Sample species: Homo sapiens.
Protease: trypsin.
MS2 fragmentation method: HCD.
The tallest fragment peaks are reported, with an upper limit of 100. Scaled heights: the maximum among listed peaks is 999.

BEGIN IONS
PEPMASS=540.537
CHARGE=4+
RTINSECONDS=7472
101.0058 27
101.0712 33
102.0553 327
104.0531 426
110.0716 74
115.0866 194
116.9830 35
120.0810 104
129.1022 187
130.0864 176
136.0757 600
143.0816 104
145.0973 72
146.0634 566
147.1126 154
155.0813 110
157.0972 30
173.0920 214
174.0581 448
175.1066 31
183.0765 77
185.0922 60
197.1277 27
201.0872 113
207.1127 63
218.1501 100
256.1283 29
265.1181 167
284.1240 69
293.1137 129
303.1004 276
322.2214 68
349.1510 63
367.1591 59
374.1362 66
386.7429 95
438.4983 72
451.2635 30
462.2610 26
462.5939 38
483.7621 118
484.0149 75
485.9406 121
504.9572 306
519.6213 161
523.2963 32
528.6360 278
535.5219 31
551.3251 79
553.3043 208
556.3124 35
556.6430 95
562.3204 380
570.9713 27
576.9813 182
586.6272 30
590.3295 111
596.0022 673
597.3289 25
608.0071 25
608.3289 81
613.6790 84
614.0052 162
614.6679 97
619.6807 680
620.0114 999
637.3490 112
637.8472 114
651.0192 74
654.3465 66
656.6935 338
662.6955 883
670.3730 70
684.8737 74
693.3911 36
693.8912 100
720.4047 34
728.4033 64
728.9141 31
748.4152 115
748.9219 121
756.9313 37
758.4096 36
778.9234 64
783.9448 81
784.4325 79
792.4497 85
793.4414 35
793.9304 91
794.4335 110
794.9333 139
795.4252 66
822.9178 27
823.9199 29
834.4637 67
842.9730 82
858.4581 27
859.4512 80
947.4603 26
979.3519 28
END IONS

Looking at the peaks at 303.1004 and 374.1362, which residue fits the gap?
The difference is 71.0358, which corresponds to alanine (A), residue mass 71.0371.

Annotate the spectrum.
{"102.0553": "imm E", "104.0531": "imm M", "129.1022": "y1-H2O", "130.0864": "y1-NH3", "145.0973": "internal-AT-CO", "146.0634": "a1", "147.1126": "y1", "155.0813": "internal-AT-H2O", "157.0972": "internal-GV", "173.0920": "internal-AT", "174.0581": "b1", "183.0765": "internal-EA-H2O", "201.0872": "internal-EA", "303.1004": "b2", "322.2214": "y5++", "374.1362": "b3", "386.7429": "y6++", "451.2635": "y7++", "504.9572": "y13+++", "528.6360": "y14+++", "562.3204": "y15+++", "596.0022": "y16+++", "619.6807": "y17+++", "620.0114": "y17+++ iso1", "662.6955": "y18+++", "670.3730": "y11-NH3++", "748.4152": "y13-NH3++", "748.9219": "y13-NH3++ iso1", "756.9313": "y13++", "783.9448": "y14-NH3++", "792.4497": "y14++", "834.4637": "y15-NH3++", "842.9730": "y15++"}

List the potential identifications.
[Acetyl]-MEATTAGVGRLEEEALRRK - secure

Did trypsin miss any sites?
Yes, 3; the enzyme did not cut after R10, R17 and R18.

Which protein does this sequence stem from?
Coiled-coil domain-containing protein 12 (CCDC12, Q8WUD4), residues 1 to 19.

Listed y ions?
y1, y5, y6, y7, y13, y14, y15, y16, y17 and y18.

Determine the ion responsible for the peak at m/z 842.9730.
At m/z 842.9730 the ion is y15++, which denotes the last 15 residues (TAGVGRLEEEALRRK), charge 2+.